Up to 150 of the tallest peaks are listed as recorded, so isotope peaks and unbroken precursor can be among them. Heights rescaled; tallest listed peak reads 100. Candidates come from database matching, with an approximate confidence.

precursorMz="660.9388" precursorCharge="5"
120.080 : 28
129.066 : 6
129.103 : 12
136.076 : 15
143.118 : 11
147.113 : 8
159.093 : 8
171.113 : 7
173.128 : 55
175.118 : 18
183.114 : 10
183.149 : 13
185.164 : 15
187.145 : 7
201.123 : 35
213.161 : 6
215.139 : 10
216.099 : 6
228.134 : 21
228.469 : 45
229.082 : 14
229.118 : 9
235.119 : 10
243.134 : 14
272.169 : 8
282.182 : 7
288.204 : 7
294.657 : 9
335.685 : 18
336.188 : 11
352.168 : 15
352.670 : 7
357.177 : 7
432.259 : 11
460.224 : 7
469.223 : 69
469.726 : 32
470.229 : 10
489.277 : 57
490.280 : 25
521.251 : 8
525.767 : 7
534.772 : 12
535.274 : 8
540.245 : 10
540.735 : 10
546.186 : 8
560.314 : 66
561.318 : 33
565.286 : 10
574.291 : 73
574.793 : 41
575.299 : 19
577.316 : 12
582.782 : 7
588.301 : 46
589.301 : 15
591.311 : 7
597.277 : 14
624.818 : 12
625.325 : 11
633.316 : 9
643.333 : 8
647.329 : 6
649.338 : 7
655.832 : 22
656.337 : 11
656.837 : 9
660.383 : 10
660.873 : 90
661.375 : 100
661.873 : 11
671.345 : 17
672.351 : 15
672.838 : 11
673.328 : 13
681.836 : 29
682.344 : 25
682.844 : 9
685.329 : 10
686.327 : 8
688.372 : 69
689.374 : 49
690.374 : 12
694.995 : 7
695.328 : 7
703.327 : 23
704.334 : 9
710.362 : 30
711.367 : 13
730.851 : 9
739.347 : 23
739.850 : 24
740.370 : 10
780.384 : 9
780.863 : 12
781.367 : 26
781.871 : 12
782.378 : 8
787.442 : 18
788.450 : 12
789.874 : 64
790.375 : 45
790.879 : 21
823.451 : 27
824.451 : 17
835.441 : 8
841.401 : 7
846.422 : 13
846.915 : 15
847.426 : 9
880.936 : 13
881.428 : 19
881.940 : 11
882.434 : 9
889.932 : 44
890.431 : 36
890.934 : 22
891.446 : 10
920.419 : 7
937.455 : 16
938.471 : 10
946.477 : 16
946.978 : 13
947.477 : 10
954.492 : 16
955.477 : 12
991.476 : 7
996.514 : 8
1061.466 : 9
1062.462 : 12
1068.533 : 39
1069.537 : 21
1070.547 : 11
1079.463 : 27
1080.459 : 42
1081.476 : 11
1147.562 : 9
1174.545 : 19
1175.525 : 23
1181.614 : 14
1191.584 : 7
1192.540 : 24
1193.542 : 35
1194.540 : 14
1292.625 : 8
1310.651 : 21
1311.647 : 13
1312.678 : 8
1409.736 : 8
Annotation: 175.118 y1 | 272.169 y2 | 588.301 y5 | 294.657 y5^2 | 703.327 y6 | 352.168 y6^2 | 235.119 y6^3 | 937.455 y8 | 469.223 y8^2 | 525.767 y9^2 | 1147.562 y10 | 574.291 y10^2 | 624.818 y11^2 | 681.836 y12^2 | 739.347 y13^2 | 789.874 y14^2 | 846.422 y15^2 | 889.932 y16^2 | 946.477 y17^2 | 201.123 b2 | 597.277 b6 | 710.362 b7 | 823.451 b8 | 954.492 b9 | 1068.533 b11 | 534.772 b11^2 | 1181.614 b12 | 591.311 b12^2 | 1310.651 b13 | 655.832 b13^2 | 1409.736 b14 | 920.419 y8-NH3 | 672.838 y12-H2O^2 | 673.328 y12-NH3^2 | 780.863 y14-H2O^2 | 781.367 y14-NH3^2 | 880.936 y16-H2O^2 | 881.428 y16-NH3^2 | 183.114 b2-H2O | 1292.625 b13-H2O | 173.128 a2 | 143.118 internal GL-CO | 171.113 internal GL | 185.164 internal VI-CO | 187.145 internal IT-CO | 213.161 internal VI | 215.139 internal IT | 216.099 internal NT | 228.134 internal GGL | 229.118 internal EV | 243.134 internal LE | 357.177 internal GGLE | 352.670 y6^2+i | 469.726 y8^2+i | 470.229 y8^2+2i | 535.274 b11^2+i | 574.793 y10^2+i | 575.299 y10^2+2i | 589.301 y5+i | 625.325 y11^2+i | 656.337 b13^2+i | 656.837 b13^2+2i | 704.334 y6+i | 711.367 b7+i | 739.850 y13^2+i | 781.871 y14-NH3^2+i | 782.378 y14-NH3^2+2i | 790.375 y14^2+i | 790.879 y14^2+2i | 824.451 b8+i | 890.431 y16^2+i | 890.934 y16^2+2i | 946.978 y17^2+i | 947.477 y17^2+2i | 1069.537 b11+i | 1070.547 b11+2i | 1311.647 b13+i
Candidates:
  LSAMHGLIMGGLEVISITDNTPIPHN(deam)GCRPR | 98%
Modifications: deamidation on N26
Chemical formula: C141H234N42O43S3
Theoretical neutral mass: 3299.6577 Da
Explained intensity: 53%
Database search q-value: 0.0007
Taxon: Homo sapiens
Observed mass: 3299.658 Da

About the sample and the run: The sample under study is from Homo sapiens. Conditions of this sample: strain: HEK-293T; material: nuclear extract; extract: mNeonGreen-Trap immunoprecipitation. Proteins were cut into peptides with trypsin. The mass spectrometer used was Orbitrap Exploris 480, with HCD as the fragmentation method.